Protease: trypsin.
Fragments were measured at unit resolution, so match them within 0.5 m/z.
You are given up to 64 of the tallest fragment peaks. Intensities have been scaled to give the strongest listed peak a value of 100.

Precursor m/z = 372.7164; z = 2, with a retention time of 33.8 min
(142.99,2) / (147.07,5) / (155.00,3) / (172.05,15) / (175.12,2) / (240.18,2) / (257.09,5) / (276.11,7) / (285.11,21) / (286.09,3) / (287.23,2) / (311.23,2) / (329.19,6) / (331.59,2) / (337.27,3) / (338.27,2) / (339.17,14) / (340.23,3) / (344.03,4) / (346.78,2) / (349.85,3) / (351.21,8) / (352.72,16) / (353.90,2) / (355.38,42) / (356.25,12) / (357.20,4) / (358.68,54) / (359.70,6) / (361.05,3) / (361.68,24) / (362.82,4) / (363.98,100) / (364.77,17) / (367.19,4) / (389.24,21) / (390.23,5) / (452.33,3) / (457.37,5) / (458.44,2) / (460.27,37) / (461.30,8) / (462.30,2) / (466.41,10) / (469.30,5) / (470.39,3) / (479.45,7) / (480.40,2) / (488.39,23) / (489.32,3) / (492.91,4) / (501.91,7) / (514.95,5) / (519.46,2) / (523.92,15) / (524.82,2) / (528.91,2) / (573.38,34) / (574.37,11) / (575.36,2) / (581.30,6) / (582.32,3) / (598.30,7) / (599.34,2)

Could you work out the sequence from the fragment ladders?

A neutral mass of 743.418 Da follows from the precursor at m/z 372.7164 with charge 2+.

y series from the C-terminal end, starting value H2O + H+ (19.018):
y1 147.07: +128.05 = K/Q
y2 276.11: +129.04 = E
y3 389.24: +113.13 = L/I
y4 460.27: +71.03 = A
y5 573.38: +113.11 = L/I
Difference between MH+ and the last y ion: 171.05 = possibly G + N

b ions, from the N-terminus, starting at a proton (1.007):
b2 172.05: +171.04 = possibly G + N
b3 285.11: +113.06 = L/I
b5 469.30: +184.19 = possibly A + L/I, or P + S
b6 598.30: +129.00 = E
Taking water and the last b ion from MH+ leaves 128.11 = K/Q

Putting the steps together: [171.04 Da]LALE(K/Q). This is not a full sequence. Each L may be isoleucine.

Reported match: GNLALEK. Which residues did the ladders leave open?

The gap of 171.04 is GN, calculated 171.064.
Total: 743.418 Da calculated, 743.418 Da from the precursor.

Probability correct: 99%
Ion assignments: y1+ = 147.07, b2-NH3+ = 155.00, b2+ = 172.05, a3+ = 257.09, y2+ = 276.11, b3+ = 285.11, b4-NH3+ = 339.17, p-H2O++ = 363.98, y3+ = 389.24, y3+ iso1 = 390.23, b5-NH3+ = 452.33, y4+ = 460.27, y4+ iso1 = 461.30, b5+ = 469.30, y5+ = 573.38, y5+ iso1 = 574.37, b6-NH3+ = 581.30, b6+ = 598.30, b6+ iso1 = 599.34